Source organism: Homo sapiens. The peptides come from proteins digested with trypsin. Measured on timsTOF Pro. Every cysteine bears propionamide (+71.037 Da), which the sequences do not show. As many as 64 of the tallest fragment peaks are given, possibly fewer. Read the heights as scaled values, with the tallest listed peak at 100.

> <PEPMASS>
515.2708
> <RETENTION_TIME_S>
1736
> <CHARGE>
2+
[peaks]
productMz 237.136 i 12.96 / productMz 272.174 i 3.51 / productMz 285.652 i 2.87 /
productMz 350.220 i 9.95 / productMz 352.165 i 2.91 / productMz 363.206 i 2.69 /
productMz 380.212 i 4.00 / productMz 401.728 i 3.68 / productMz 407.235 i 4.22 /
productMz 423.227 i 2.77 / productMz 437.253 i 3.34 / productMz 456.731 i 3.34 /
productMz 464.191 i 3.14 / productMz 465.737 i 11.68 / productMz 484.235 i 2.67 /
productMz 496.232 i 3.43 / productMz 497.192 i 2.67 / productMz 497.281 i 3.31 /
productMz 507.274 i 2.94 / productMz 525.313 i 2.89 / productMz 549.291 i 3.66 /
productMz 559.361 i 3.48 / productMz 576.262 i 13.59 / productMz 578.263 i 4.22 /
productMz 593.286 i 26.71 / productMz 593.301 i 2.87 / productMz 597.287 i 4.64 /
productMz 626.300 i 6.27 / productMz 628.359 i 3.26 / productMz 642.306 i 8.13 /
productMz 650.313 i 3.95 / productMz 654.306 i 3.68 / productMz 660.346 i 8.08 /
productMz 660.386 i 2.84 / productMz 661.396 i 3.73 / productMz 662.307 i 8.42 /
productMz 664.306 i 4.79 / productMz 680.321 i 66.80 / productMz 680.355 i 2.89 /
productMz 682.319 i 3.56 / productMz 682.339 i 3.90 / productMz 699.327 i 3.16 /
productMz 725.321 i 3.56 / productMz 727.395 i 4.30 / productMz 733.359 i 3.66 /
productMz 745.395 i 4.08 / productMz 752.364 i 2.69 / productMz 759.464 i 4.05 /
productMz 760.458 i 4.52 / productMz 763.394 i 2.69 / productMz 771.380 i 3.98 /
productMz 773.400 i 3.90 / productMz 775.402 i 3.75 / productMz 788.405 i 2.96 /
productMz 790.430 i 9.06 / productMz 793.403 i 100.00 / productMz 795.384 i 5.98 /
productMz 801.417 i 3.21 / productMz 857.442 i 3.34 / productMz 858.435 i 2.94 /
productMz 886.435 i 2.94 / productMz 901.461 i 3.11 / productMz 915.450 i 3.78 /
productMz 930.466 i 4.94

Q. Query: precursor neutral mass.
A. Computed: 1028.527 Da. Method: (m/z − 1.00728) × 2.

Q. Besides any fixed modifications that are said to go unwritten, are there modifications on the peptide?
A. None to report.

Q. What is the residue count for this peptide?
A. 8 residues.

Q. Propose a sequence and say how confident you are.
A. VHLSPCFR
Confidence: confident, 99%

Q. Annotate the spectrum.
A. 237.136: b2 | 350.220: b3 | 437.253: b4 | 456.731: y7-H2O^2 | 465.737: y7^2 | 496.232: y3 | 576.262: y4-NH3 | 593.286: y4 | 662.307: y5-H2O | 680.321: y5 | 775.402: y6-H2O | 793.403: y6 | 930.466: y7

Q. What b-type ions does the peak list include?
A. b2, b3 and b4.

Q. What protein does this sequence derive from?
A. Small ribosomal subunit protein uS17 (RPS11, P62280), residues 111 to 118.

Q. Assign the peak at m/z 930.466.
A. m/z 930.466: y7, the last 7 residues (HLSPCFR), charge 1+.